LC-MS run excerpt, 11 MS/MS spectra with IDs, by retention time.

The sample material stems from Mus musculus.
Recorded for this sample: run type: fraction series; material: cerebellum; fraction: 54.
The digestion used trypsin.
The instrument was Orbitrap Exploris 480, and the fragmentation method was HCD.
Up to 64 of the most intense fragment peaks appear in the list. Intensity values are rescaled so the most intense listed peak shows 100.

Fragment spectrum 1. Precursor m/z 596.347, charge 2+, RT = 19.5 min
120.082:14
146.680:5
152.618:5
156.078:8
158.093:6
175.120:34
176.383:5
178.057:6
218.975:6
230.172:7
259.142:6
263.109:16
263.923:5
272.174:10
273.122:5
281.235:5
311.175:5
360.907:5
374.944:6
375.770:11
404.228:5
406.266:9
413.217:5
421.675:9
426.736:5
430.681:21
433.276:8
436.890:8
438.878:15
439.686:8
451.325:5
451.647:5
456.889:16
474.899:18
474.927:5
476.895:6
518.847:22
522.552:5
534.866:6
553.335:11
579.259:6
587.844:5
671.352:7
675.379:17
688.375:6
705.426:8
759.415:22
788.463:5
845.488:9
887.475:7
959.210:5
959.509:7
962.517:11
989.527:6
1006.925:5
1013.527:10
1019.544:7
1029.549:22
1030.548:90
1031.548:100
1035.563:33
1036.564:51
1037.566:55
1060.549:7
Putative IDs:
#1 (tmtpro)-QAGGGLGATR (90%)
Matched peaks: y1-NH3 at 158.093 | y1 at 175.120 | y2-NH3 at 259.142 | y4 at 404.228 | b1 at 433.276 | y8-NH3 at 671.352 | b5 at 675.379 | y8 at 688.375 | y9 at 759.415 | b6 at 788.463 | b7 at 845.488

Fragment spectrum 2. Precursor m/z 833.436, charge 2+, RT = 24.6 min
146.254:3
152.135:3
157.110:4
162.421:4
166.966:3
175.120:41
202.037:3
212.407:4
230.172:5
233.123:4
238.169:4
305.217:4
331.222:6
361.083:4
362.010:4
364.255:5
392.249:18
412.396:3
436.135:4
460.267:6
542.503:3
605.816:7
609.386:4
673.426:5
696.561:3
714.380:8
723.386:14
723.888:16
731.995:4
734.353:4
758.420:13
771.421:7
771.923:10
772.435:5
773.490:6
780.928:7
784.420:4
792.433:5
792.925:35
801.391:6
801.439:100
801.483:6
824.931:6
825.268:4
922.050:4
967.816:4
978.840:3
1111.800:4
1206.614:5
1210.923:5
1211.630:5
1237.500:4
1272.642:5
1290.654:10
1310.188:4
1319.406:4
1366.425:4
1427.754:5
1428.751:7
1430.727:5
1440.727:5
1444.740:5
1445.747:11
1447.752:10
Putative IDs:
#1 (tmtpro)-SPLAQM(ox)EEERR (99%)
Matched peaks: y1-H2O at 157.110 | y1 at 175.120 | tag ion at 305.217 | y2 at 331.222 | a1 at 364.255 | b1 at 392.249 | y3 at 460.267 | b4 at 673.426 | a5 at 773.490 | y6-CH4SO at 801.391 | precursor-CH4SO^2+ at 801.439 | b5 at 801.483 | precursor-NH3^2+ at 824.931 | b8 at 1206.614 | b10-CH4SO at 1427.754 | b10-CH4SO isotope at 1428.751

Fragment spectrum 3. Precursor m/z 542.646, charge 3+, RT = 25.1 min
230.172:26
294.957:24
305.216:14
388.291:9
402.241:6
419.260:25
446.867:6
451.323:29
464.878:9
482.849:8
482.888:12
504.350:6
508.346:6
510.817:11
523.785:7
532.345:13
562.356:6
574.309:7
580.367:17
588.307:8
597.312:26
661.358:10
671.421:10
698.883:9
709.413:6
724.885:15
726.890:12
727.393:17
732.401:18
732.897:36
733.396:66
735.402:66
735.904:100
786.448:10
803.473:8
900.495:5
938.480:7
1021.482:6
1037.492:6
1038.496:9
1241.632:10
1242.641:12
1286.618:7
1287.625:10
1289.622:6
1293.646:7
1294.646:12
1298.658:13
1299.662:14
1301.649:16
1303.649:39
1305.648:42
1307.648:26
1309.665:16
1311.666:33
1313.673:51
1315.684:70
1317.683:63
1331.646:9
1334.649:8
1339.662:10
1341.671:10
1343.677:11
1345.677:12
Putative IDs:
#1 (tmtpro)-NIRDNEEK(tmtpro) (90%)
Matched peaks: tag ion at 305.216 | b4^2+ at 402.241 | b1 at 419.260 | y1 at 451.323 | a2 at 504.350 | b6^2+ at 523.785 | b2 at 532.345 | y2-H2O at 562.356 | y2 at 580.367 | b7^2+ at 588.307 | b3-NH3 at 671.421 | y3 at 709.413 | b4-NH3 at 786.448 | b4 at 803.473 | b5-NH3 at 900.495 | y5 at 938.480

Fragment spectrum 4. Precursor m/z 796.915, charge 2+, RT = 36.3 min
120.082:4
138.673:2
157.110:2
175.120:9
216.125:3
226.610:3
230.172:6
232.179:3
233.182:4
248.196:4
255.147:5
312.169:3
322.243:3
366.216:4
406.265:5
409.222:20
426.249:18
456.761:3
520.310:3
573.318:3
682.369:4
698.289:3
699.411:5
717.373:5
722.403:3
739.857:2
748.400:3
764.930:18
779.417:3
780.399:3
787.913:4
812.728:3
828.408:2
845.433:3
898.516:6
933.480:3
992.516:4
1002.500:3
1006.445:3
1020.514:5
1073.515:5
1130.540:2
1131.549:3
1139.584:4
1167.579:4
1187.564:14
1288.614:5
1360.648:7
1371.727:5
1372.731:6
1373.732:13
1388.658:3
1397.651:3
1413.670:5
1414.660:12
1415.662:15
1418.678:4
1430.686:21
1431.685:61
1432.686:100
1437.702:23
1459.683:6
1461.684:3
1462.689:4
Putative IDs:
#1 (tmtpro)-TGGGGNQGSFPGPR (99%)
Matched peaks: imm F at 120.082 | y1-H2O at 157.110 | y1 at 175.120 | y2-NH3 at 255.147 | y3-NH3 at 312.169 | b1 at 406.265 | y4-NH3 at 409.222 | y4 at 426.249 | b3 at 520.310 | y5 at 573.318 | y7 at 717.373 | b6 at 748.400 | precursor-H2O^2+ at 787.913 | y8-NH3 at 828.408 | y8 at 845.433 | b8 at 933.480 | a9 at 992.516 | b9-H2O at 1002.500 | b9 at 1020.514 | y11 at 1073.515 | y12 at 1130.540 | y12 isotope at 1131.549 | a10 at 1139.584 | b10 at 1167.579 | y13 at 1187.564

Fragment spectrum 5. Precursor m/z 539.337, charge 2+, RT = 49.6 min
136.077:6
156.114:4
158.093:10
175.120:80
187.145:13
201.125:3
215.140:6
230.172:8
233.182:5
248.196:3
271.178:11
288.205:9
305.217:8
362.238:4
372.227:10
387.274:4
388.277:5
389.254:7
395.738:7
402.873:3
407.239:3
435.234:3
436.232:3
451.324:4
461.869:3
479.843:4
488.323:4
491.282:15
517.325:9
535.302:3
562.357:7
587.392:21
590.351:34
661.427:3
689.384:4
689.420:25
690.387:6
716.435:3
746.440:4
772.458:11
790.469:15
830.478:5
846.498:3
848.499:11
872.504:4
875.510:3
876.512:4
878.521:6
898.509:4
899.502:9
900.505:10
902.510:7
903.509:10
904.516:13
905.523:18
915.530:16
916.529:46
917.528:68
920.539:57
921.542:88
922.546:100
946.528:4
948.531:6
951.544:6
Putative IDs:
#1 (tmtpro)-GEVVTIR (99%)
Matched peaks: y1-NH3 at 158.093 | y1 at 175.120 | y2-NH3 at 271.178 | y2 at 288.205 | tag ion at 305.217 | b1 at 362.238 | y3-NH3 at 372.227 | y3 at 389.254 | y4 at 488.323 | b2 at 491.282 | a3 at 562.357 | y5 at 587.392 | b3 at 590.351 | a4 at 661.427 | b4 at 689.420 | y6 at 716.435 | b5-H2O at 772.458 | b5 at 790.469

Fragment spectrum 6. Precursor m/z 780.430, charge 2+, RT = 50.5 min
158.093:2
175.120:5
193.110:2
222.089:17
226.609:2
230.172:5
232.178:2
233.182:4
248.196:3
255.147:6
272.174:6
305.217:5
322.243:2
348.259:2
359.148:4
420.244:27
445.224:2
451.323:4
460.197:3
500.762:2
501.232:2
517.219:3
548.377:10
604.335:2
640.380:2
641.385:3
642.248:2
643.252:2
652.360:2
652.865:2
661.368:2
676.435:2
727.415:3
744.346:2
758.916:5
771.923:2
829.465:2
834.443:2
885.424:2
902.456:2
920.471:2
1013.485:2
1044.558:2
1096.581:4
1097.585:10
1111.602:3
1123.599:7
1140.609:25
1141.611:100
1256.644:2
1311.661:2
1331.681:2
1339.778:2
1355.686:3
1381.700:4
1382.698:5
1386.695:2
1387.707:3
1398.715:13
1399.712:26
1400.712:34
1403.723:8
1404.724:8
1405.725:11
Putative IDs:
#1 (tmtpro)-DPSQTSPLGTPR (99%)
Matched peaks: y1-NH3 at 158.093 | y1 at 175.120 | y2-NH3 at 255.147 | y2 at 272.174 | tag ion at 305.217 | b1 at 420.244 | b3 at 604.335 | y6 at 640.380 | y7 at 727.415 | b6-H2O at 902.456 | b6 at 920.471 | y11 at 1140.609

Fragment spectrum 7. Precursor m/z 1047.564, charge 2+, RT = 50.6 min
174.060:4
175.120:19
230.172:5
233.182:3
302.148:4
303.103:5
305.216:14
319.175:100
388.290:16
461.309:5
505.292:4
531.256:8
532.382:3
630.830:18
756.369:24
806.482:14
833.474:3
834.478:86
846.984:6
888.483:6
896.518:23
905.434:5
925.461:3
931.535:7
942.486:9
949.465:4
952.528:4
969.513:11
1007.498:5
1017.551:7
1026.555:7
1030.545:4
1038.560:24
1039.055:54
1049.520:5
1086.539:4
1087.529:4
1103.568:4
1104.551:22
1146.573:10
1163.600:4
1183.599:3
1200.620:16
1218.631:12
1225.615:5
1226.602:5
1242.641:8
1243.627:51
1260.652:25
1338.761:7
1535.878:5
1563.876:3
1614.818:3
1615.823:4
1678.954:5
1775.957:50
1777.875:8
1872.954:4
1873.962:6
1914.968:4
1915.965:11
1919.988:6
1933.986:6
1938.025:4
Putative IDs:
#1 (ac)-MEVK(tmtpro)PPPGRPQPDSGR (99%)
Matched peaks: b1 at 174.060 | y1 at 175.120 | y3-NH3 at 302.148 | b2 at 303.103 | tag ion at 305.216 | y3 at 319.175 | internal PPPGR at 505.292 | y5 at 531.256 | internal VK(tmtpro) at 532.382 | y12^2+ at 630.830 | y7 at 756.369 | a4 at 806.482 | b4 at 834.478 | y13^2+ at 846.984 | b13^2+ at 888.483 | y14^2+ at 896.518 | b5 at 931.535 | y15-NH3^2+ at 952.528 | precursor-H2O^2+ at 1038.560 | precursor-NH3^2+ at 1039.055 | y10-NH3 at 1049.520 | y11-NH3 at 1146.573 | y11 at 1163.600 | y12-H2O at 1242.641 | y12-NH3 at 1243.627 | y12 at 1260.652 | b9 at 1338.761 | a11 at 1535.878 | b11 at 1563.876 | b13 at 1775.957

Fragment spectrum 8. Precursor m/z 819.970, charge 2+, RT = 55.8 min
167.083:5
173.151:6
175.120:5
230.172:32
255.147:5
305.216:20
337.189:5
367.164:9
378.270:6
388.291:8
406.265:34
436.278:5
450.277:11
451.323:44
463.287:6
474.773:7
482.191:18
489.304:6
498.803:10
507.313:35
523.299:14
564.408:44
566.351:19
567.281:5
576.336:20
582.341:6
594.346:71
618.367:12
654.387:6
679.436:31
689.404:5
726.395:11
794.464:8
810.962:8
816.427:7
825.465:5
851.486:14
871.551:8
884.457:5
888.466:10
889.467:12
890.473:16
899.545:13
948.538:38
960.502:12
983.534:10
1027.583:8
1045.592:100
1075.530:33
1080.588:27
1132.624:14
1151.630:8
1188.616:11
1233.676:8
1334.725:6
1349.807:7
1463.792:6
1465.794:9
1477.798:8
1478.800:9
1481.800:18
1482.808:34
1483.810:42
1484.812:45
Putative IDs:
#1 (tmtpro)-TTSPPGDDIK(tmtpro) (99%)
Matched peaks: tag ion at 305.216 | internal PPGD at 367.164 | a1 at 378.270 | b1 at 406.265 | y1 at 451.323 | y6^2+ at 474.773 | internal PPGDD at 482.191 | b2-H2O at 489.304 | b2 at 507.313 | y7^2+ at 523.299 | y2 at 564.408 | a3 at 566.351 | b3-H2O at 576.336 | b3 at 594.346 | y3 at 679.436 | y4 at 794.464 | precursor-H2O^2+ at 810.962 | y5 at 851.486 | y6 at 948.538 | b7 at 960.502 | y7-H2O at 1027.583 | y7 at 1045.592 | b8 at 1075.530 | y8 at 1132.624 | b9 at 1188.616 | y9 at 1233.676
Looks chimeric with: (tmtpro)-RAPAAQPPAAAAPSAVGSPAAAPR/3 at m/z 819.80, with y1 at 175.120 | y6 at 582.341 | y8 at 726.395 | y9 at 825.465 | b6 at 899.545 | y11 at 983.534 | y12 at 1080.588 | y13 at 1151.630

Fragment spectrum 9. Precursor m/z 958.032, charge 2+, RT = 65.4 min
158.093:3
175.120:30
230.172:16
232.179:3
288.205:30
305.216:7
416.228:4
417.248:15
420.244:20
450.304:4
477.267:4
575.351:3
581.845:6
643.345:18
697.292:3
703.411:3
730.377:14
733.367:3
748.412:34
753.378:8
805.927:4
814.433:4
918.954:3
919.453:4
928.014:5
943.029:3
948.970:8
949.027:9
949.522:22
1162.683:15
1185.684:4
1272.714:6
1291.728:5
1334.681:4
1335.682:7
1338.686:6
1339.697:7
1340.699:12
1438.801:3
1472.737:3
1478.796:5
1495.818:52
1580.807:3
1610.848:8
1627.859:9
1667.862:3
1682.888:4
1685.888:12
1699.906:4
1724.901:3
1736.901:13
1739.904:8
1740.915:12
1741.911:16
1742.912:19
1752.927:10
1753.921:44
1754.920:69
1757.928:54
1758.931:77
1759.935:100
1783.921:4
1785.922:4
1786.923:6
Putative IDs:
#1 (tmtpro)-DGFEK(tmtpro)SPEELR (99%)
Matched peaks: y1-NH3 at 158.093 | y1 at 175.120 | y2 at 288.205 | tag ion at 305.216 | y3 at 417.248 | b1 at 420.244 | b2 at 477.267 | y7^2+ at 581.845 | y5 at 643.345 | y6 at 730.377 | y10^2+ at 748.412 | b4 at 753.378 | b9^2+ at 814.433 | precursor-H2O^2+ at 949.027 | precursor-NH3^2+ at 949.522 | y7 at 1162.683 | b5 at 1185.684 | b6 at 1272.714 | y8 at 1291.728 | y9 at 1438.801 | y10-NH3 at 1478.796 | y10 at 1495.818 | b9 at 1627.859

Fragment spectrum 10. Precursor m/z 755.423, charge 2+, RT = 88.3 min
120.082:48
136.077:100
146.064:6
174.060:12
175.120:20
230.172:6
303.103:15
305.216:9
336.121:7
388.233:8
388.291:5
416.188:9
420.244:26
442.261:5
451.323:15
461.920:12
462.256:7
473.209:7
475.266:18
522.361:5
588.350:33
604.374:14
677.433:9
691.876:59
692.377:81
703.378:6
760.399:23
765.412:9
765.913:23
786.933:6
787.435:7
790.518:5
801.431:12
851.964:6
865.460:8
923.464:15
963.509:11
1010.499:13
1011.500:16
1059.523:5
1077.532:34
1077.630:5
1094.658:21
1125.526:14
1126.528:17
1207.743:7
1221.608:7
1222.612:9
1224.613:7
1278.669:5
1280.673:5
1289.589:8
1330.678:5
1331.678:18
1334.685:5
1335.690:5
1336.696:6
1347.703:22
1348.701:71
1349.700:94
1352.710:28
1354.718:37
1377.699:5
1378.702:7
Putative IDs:
#1 (ac)-MEIGTEISRK(tmtpro) (90%)
Matched peaks: a1 at 146.064 | b1 at 174.060 | b2 at 303.103 | tag ion at 305.216 | b3 at 416.188 | y1 at 451.323 | b4 at 473.209 | y8^2+ at 604.374 | y3-NH3 at 677.433 | y4-NH3 at 790.518 | b9 at 1059.523 | y7-NH3 at 1077.630 | y7 at 1094.658 | y8 at 1207.743

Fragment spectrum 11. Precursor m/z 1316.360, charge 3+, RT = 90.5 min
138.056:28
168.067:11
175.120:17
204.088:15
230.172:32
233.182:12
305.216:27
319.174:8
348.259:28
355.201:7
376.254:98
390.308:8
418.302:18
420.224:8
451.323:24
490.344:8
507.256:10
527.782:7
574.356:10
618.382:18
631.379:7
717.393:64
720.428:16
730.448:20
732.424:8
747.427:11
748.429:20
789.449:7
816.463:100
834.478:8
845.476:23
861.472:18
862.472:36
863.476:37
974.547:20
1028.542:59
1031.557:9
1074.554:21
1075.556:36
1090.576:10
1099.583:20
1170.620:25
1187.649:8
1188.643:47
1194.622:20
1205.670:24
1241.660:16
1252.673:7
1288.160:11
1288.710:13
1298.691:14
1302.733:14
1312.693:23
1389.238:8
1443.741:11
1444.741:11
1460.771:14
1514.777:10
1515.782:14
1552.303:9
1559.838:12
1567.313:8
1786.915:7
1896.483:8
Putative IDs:
#1 (tmtpro)-APTGVDSTGVIAGEGPGDDK(tmtpro)AMAAAAPDVPLSTSGR (99%)
Matched peaks: y1 at 175.120 | tag ion at 305.216 | y3 at 319.174 | a1 at 348.259 | internal PTGV at 355.201 | b1 at 376.254 | y4 at 420.224 | y5 at 507.256 | b3 at 574.356 | b4 at 631.379 | y7 at 717.393 | b5 at 730.448 | y8 at 816.463 | b6 at 845.476 | y10 at 1028.542 | y18^2+ at 1031.557 | b9 at 1090.576 | y11 at 1099.583 | y12 at 1170.620 | y22^2+ at 1194.622 | y13 at 1241.660 | b21^2+ at 1252.673 | b11 at 1302.733 | y14 at 1312.693 | b24^2+ at 1389.238 | y15 at 1443.741 | y15 isotope at 1444.741 | y16 at 1514.777 | y16 isotope at 1515.782 | b14 at 1559.838